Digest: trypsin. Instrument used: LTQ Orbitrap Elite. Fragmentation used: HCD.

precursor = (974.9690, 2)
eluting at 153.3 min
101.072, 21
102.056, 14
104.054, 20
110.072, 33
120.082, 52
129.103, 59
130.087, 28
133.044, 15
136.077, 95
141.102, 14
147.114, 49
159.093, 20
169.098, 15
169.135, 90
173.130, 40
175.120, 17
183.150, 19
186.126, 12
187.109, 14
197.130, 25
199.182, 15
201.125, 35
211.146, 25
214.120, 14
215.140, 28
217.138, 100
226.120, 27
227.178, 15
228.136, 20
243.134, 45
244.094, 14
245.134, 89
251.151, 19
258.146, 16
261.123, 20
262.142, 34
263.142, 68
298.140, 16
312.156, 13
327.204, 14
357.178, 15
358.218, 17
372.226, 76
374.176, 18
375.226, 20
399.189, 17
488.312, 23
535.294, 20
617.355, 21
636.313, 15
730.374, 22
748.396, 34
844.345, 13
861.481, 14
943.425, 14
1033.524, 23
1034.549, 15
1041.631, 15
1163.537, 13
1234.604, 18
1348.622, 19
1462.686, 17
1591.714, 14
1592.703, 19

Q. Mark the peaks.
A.
147.114,y1 +K
262.142,y2 +D
375.226,y3 +I
488.312,y4 +L
617.355,y5 +E
748.396,y6 +M
861.481,y7 +I
1462.686,y12
1591.714,y13 +E
245.134,b2 +LM
358.218,b3 +L
129.103,y1-H2O
130.087,y1-NH3
217.138,a2
357.178,int(LEN)
374.176,int(MLE)
102.056,immonium E
104.054,immonium M

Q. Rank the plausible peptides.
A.
1. LMLENDENEIMELIDK [very high]

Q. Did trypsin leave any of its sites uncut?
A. It has none.

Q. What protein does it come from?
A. Uncharacterized protein (FOB64_000518, A0A8H6C4B8), residues 411 to 426.

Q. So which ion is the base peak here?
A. The ion a2 gives the peak at m/z 217.138; it corresponds to the first 2 residues (LM), charge 1+, minus CO.

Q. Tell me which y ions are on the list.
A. y1, y2, y3, y4, y5, y6, y7, y12 and y13.